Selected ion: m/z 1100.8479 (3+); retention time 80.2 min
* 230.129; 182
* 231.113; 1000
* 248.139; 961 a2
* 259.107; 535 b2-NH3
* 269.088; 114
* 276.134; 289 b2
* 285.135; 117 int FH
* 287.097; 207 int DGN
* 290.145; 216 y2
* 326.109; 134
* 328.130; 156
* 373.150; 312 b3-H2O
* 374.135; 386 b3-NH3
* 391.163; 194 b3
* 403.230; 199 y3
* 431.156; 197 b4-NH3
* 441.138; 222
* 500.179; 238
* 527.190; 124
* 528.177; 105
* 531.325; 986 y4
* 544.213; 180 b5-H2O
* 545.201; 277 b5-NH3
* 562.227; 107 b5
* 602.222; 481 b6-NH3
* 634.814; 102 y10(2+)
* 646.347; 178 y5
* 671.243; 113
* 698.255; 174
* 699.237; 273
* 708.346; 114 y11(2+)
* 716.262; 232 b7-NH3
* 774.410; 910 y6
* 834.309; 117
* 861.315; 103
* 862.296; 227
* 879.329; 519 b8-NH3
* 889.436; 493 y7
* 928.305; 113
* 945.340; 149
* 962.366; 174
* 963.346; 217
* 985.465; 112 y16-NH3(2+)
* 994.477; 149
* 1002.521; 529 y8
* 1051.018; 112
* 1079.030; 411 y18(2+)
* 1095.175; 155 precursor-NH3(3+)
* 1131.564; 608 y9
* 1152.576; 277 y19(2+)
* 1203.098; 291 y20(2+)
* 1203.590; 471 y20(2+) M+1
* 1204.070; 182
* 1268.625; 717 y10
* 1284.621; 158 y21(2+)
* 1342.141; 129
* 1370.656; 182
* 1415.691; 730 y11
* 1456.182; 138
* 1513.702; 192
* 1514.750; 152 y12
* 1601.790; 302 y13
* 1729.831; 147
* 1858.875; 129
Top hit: QFDGNGNYTFGLQEQSVFHEIDQDKIDR [0.99]
Modifications: none
Calculated mass: 3299.5119 Da
Precursor error: +3.0 ppm
Backbone bonds with an ion: 19 of 27
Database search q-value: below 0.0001

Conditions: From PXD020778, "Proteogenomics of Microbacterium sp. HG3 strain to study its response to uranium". The sample was obtained from Microbacterium sp. Sample conditions: strain: HG3. enzyme=trypsin. What were the spectra measured on? Q Exactive HF.